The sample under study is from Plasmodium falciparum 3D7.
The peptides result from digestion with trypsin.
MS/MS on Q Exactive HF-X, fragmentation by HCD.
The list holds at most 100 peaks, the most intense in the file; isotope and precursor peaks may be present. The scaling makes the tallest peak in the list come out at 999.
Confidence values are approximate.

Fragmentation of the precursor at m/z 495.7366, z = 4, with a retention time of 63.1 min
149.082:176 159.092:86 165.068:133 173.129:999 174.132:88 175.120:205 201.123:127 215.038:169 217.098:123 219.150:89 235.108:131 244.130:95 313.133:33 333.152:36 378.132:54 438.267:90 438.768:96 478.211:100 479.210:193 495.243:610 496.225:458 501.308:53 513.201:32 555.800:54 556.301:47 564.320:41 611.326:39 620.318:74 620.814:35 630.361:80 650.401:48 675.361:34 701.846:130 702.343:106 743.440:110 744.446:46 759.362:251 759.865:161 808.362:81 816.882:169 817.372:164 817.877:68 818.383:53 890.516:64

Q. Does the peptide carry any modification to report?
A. No modification to report.

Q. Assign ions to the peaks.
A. 173.129 a2, 174.132 a2 iso1, 175.120 y1, 201.123 b2, 378.132 FDD internal, 555.800 y8²⁺, 556.301 y8²⁺ iso1, 564.320 y4, 620.318 y9²⁺, 675.361 y5-H2O, 701.846 y10²⁺, 702.343 y10²⁺ iso1, 759.362 y11²⁺, 759.865 y11²⁺ iso1, 808.362 y12-NH3²⁺, 816.882 y12²⁺

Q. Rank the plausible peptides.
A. SIFDDYENRFENFKR (confidence 99%)

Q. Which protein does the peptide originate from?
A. NADH-cytochrome b5 reductase, putative (PF3D7_1367500, Q8ID33), residues 272 to 286.

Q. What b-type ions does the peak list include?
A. b2.

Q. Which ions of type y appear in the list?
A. y1, y4, y8, y9, y10, y11 and y12.

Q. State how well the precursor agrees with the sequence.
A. m/z (calc) = 495.7366; error = 0.0 ppm.